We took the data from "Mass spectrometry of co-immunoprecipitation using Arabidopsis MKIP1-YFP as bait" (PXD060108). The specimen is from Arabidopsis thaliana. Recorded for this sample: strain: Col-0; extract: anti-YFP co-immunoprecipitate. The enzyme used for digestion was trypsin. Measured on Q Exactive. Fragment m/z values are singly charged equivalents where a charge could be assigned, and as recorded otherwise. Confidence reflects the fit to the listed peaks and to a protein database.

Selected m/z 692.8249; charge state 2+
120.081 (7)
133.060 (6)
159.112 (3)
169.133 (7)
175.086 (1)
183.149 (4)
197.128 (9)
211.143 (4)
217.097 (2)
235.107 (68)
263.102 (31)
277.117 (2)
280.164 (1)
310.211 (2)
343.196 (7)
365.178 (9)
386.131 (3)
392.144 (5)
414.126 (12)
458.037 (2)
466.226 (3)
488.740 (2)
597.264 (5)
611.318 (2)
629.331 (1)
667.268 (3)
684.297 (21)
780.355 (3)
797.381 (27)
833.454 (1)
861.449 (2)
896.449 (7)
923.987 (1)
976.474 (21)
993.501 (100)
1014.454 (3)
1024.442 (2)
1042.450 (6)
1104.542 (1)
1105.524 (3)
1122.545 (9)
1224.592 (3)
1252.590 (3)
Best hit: unknown
Measured neutral mass: 1383.635 Da